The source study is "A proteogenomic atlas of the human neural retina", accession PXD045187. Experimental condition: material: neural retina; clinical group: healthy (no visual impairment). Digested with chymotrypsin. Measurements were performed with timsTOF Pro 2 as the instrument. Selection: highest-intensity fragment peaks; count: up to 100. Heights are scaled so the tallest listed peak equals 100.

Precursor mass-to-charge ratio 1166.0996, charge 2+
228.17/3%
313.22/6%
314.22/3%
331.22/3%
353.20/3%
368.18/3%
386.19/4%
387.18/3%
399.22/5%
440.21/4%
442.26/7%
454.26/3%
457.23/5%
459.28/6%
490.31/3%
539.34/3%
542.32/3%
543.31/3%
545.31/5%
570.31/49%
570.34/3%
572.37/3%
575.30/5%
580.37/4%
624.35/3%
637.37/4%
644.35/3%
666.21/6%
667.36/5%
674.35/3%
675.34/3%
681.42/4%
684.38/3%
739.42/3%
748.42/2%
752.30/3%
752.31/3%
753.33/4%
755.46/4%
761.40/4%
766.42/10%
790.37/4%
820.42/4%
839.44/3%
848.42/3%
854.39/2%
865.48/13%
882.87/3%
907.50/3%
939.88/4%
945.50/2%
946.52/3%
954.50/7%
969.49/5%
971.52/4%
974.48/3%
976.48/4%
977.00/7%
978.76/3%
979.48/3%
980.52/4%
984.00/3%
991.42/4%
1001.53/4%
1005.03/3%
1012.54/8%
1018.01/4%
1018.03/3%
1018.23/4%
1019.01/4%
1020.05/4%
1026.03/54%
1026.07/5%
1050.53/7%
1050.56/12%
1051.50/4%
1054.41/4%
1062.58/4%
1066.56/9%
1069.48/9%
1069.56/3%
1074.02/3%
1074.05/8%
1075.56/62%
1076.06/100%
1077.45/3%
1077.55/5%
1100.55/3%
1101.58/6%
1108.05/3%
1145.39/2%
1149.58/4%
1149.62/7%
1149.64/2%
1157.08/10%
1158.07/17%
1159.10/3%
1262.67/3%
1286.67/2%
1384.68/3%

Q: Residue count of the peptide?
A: The peptide has 21 residues.

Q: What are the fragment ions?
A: y_5 637.37; y_7 839.44; y_8 954.50; y_9 1069.48; y_17++ 945.50; y_19++ 1074.05; b_6 667.36; b_7 766.42; b_8 865.48; b_10 1050.56; b_11 1149.62; b_12 1262.67; b_18++ 976.48; b_19++ 1026.03; b_20++ 1075.56; y_9-H2O 1051.50; y_18-NH3++ 1001.53; b_7-H2O 748.42; b_8-NH3 848.42; b_20-H2O++ 1066.56; precursor-H2O++ 1157.08; b_20++ M+1 1076.06

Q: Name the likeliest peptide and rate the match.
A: ALQEQPVVNAVIDDTTKEVVY (99%)

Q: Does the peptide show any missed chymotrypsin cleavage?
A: 1, namely after L2.

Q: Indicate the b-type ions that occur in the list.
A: b6, b7, b8, b10, b11, b12, b18, b19 and b20.

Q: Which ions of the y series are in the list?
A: y5, y7, y8, y9, y17 and y19.

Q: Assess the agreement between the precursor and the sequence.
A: A theoretical m/z of 1166.1076 puts the error at -6.8 ppm.